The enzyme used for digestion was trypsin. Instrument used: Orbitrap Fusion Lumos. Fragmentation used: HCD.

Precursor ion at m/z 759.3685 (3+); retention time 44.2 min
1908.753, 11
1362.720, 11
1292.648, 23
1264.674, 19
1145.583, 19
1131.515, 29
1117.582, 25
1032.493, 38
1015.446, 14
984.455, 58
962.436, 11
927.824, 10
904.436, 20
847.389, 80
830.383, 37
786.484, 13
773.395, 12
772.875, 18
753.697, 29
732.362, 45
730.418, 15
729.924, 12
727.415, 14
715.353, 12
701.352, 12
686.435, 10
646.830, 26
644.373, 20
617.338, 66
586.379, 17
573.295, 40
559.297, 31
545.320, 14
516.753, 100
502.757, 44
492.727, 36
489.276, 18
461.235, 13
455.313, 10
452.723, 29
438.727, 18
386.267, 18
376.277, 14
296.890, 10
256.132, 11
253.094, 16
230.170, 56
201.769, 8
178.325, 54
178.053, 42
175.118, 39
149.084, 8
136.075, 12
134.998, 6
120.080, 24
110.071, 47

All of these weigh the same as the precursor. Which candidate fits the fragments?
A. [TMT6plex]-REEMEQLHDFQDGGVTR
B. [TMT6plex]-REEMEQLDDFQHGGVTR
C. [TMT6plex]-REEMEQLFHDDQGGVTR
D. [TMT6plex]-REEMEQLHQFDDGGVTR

C, peptide [TMT6plex]-REEMEQLFHDDQGGVTR. In terms of matched b and y ions, the counts are 12 for A, 10 for B, 20 for C and 10 for D.

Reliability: secure
Matched peaks:
- 110.071: immonium H
- 120.080: immonium F
- 175.118: y1
- 230.170: tag ion
- 253.094: int(HD)
- 386.267: b1
- 452.723: b5++
- 489.276: y5
- 492.727: y9++
- 516.753: b6++
- 573.295: b7++
- 617.338: y6
- 646.830: b8++
- 715.353: b9++
- 732.362: y7
- 753.697: precursor-NH3+++
- 772.875: b10++
- 830.383: b11++
- 847.389: y8
- 904.436: b5
- 984.455: y9
- 1032.493: b6
- 1117.582: a7
- 1131.515: y10
- 1145.583: b7
- 1292.648: b8